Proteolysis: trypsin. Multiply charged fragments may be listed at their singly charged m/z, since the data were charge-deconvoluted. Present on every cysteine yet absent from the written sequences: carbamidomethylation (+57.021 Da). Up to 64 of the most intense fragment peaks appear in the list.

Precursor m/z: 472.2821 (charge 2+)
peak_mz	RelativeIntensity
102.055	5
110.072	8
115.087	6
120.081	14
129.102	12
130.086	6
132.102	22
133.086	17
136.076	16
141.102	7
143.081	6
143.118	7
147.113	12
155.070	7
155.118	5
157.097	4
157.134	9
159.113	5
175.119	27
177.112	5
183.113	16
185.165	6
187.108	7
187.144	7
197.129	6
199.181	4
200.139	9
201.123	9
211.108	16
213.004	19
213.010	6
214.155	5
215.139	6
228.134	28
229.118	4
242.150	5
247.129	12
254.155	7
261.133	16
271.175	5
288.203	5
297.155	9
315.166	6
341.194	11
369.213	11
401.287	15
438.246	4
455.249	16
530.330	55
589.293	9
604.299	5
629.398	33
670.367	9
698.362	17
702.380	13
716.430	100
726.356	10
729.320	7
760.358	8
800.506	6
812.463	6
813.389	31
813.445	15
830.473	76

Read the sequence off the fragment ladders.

The precursor sits at m/z 472.2821 with charge 2+, so the neutral mass is 942.550 Da.

y series, reading in from the C-terminus, initial value water plus a proton (19.018):
y1 175.119: +156.101 = R
y2 288.203: +113.084 = L/I
y3 401.287: +113.084 = L/I
y4 530.330: +129.043 = E
y5 629.398: +99.068 = V
y6 716.430: +87.032 = S
y7 830.473: +114.043 = N
Delta (MH+ - last y): 113.08 = L/I

Here is the b series, read from the N-terminus and starting from a proton (1.007):
b2 228.134: +227.127 = possibly A + R, or L/I + N, or Q + V
b3 315.166: +87.032 = S

The peptide matched here is INSVELIR; its mass is calculated as 942.550 Da. These steps cannot tell L from I.

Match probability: 99%
Assigned peaks:
m/z 716.430: y6+
m/z 830.473: y7+
m/z 530.330: y4+
m/z 629.398: y5+
m/z 228.134: b2+
m/z 175.119: y1+
m/z 211.108: b2-NH3+
m/z 813.445: y7-NH3+
m/z 401.287: y3+
m/z 201.123: int(VE-CO)
m/z 297.155: b3-H2O+
m/z 200.139: a2+
m/z 187.108: int(SV)
m/z 315.166: b3+
m/z 812.463: y7-H2O+
m/z 159.113: int(SV-CO)
m/z 288.203: y2+
m/z 271.175: y2-NH3+
m/z 102.055: E immonium
m/z 229.118: int(VE)